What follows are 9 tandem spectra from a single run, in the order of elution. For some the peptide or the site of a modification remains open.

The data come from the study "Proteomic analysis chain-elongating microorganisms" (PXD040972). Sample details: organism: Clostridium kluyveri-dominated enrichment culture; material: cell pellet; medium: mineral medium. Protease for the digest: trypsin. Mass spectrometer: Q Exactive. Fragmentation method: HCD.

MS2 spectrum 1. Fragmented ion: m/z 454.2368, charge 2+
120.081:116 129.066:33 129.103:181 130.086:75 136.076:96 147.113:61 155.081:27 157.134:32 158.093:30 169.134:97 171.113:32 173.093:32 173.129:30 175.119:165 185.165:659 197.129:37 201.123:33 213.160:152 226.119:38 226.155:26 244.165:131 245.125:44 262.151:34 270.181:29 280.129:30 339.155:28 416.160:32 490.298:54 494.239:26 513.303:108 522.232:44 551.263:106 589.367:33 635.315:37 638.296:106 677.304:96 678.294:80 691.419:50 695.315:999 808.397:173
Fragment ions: y1 (175.119); y2 (262.151); y4 (494.239); y5 (551.263); y6 (638.296); y7 (695.315); y8 (808.397); b2 (213.160); b3 (270.181); y1-NH3 (158.093); y2-NH3 (245.125); y7-H2O (677.304); y7-NH3 (678.294); y7-H2O^2 (339.155); a2 (185.165); internal LG (171.113)
Sequence: VLGSGTMSR [99%]
PTMs: none | Share of listed intensity explained: 66% | Backbone bonds with an ion: 7 of 8 | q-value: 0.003

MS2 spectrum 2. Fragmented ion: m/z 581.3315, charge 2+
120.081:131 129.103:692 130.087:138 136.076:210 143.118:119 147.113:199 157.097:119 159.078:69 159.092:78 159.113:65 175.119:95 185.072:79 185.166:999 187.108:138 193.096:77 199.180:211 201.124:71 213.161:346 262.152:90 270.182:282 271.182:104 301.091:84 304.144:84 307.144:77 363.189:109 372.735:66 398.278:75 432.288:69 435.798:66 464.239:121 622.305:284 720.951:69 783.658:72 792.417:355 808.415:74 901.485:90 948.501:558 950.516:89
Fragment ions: y1 (147.113); y3 (363.189); y4 (464.239); y6 (622.305); y8 (792.417); y10 (948.501); b2 (213.161); b3 (270.182); y1-H2O (129.103); y1-NH3 (130.087); a2 (185.166); internal VG (157.097); internal GT (159.078)
Sequence: IVGVGLGTTSEK with an M+1 precursor [99%]
PTMs: none | Share of listed intensity explained: 64% | Backbone bonds with an ion: 7 of 11 | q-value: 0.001

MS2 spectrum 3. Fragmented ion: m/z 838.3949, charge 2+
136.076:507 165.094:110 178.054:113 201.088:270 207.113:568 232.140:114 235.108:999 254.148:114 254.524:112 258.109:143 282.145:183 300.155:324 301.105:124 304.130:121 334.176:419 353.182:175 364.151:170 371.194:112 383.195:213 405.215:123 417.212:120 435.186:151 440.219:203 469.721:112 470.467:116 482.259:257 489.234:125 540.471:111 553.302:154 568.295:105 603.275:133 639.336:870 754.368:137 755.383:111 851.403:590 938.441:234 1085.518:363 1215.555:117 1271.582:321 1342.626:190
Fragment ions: y2 (232.140); y10 (938.441); y10^2 (469.721); y11 (1085.518); y13 (1271.582); y14 (1342.626); b2 (235.108); b3 (334.176); b4 (405.215); a2 (207.113); internal AGE (258.109); imm(Y) (136.076)
Sequence: AYVAGEFAPN(deam)AGAHSGR [55%]

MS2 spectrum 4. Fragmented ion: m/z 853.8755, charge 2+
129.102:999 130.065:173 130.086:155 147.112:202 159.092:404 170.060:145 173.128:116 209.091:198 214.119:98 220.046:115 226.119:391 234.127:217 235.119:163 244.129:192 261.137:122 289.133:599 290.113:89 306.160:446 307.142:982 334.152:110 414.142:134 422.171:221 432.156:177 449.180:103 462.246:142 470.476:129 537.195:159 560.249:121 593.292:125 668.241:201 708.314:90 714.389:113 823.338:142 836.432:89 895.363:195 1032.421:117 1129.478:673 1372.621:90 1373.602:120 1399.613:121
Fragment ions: y1 (147.112); y2 (307.142); y3 (422.171); y4 (537.195); y5 (668.241); y7 (895.363); y8 (1032.421); y9 (1129.478); y11 (1372.621); b2 (334.152); b3 (449.180); b11 (1399.613); y1-H2O (129.102); y1-NH3 (130.086); y2-H2O (289.133); y2-NH3 (290.113); b4-NH3 (560.249); a2 (306.160); internal PH (235.119); internal DK (244.129); internal PHNL (462.246); internal PHNLMD (708.314); imm(W) (159.092)
Sequence: WFDKPHNLMDDC(cam)K with an M+1 precursor [99%]
PTMs: carbamidomethylation on C12 | Share of listed intensity explained: 72% | Backbone bonds with an ion: 10 of 12 | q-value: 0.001

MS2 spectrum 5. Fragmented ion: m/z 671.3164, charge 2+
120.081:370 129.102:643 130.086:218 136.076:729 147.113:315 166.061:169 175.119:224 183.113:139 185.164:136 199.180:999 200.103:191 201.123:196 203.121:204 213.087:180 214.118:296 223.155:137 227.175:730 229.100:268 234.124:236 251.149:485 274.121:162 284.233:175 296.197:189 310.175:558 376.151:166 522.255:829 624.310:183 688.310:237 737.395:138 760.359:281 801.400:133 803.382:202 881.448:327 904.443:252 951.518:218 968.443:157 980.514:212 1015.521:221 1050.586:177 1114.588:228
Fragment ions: y1 (147.113); y2 (310.175); y4 (522.255); y8 (968.443); b3 (274.121); y1-H2O (129.102); y1-NH3 (130.086); y8-CH4SO (904.443); internal PDY (376.151); imm(Y) (136.076)
Sequence: AAMVGM(ox)LEPDYK with an M+1 precursor [85%]
PTMs: oxidation on M6 | Share of listed intensity explained: 34% | Backbone bonds with an ion: 5 of 11 | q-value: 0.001

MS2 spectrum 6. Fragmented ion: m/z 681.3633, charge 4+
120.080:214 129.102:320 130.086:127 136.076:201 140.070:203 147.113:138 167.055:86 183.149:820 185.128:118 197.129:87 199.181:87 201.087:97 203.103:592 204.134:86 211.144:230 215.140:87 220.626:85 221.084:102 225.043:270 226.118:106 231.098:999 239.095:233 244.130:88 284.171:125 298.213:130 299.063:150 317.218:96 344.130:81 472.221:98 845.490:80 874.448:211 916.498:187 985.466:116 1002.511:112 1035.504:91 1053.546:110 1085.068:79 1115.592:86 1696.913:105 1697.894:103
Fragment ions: y1 (147.113); y2 (284.171); y7 (874.448); y8 (1002.511); y9 (1115.592); y15 (1696.913); b2 (231.098); y1-H2O (129.102); y1-NH3 (130.086); y8-NH3 (985.466); a2 (203.103); internal VGS-H2O (226.118); internal VGS (244.130); internal PMD (344.130); imm(Y) (136.076)
Sequence: TEIPIPMDKPQVGSILQYDVNVHK with an M+1 precursor [90%]
PTMs: none | Share of listed intensity explained: 46% | Backbone bonds with an ion: 7 of 23 | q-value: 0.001

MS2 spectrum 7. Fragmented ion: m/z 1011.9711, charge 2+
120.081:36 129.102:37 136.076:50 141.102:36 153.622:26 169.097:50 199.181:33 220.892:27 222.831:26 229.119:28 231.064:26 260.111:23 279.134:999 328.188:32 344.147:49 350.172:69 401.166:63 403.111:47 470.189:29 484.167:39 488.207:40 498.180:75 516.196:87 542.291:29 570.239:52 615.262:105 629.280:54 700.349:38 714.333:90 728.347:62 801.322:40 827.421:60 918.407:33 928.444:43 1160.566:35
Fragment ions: y2 (279.134); y3 (350.172); b4 (401.166); b5 (516.196); b6 (629.280); b7 (728.347); b8 (827.421); b5-H2O (498.180); a7 (700.349); internal AP-CO (141.102); internal AP (169.097); internal DI (229.119); internal DD (231.064); internal DIV (328.188); internal DDI (344.147); internal GDDD (403.111); imm(Y) (136.076)
Sequence: IGDDDIVVVGGTENMSAAPY [90%]
PTMs: none | Share of listed intensity explained: 71% | Backbone bonds with an ion: 7 of 19 | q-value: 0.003

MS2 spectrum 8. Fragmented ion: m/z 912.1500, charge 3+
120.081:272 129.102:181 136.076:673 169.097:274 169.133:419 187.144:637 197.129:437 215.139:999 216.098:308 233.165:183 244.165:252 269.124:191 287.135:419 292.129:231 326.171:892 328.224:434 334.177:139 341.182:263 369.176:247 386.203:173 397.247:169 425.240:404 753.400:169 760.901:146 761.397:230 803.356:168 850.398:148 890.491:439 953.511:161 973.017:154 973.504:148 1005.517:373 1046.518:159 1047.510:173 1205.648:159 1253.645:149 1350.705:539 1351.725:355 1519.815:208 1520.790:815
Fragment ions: y8 (890.491); y9 (1005.517); y14 (1520.790); y14^2 (760.901); y18^2 (973.017); b2 (216.098); b3 (287.135); b4 (386.203); b3-H2O (269.124); b4-NH3 (369.176); internal YAG (292.129); internal PVE (326.171); internal AVY (334.177); internal PVEV (425.240); imm(F) (120.081); imm(Y) (136.076); y14^2+i (761.397)
Sequence: QSAVYAGLPVEVPAFTVN(deam)KLC(cam)GSGLR [90%]
PTMs: deamidation on N18 and carbamidomethylation on C21 | Share of listed intensity explained: 47% | Backbone bonds with an ion: 7 of 25 | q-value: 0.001

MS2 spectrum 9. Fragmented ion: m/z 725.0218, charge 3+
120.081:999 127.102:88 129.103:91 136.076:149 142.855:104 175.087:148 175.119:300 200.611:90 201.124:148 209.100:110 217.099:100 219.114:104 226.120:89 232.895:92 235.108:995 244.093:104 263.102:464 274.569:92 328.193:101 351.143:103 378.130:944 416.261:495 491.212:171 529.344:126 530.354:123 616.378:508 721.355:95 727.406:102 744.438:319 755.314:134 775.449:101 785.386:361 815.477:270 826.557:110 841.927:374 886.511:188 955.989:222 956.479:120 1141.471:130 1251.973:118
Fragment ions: y1 (175.119); y4 (416.261); y5 (529.344); y6 (616.378); y7 (744.438); y8 (815.477); y9 (886.511); y15^2 (785.386); y16^2 (841.927); y18^2 (955.989); b2 (263.102); b3 (378.130); b4 (491.212); y7-NH3 (727.406); a2 (235.108); internal SI (201.124); internal AF (219.114); internal NE (244.093); imm(F) (120.081)
Sequence: DFDLIEANEAFAAQSIAVAR and a sodium ion in place of a proton (+21.982 Da), position not fixed by the fragments [90%]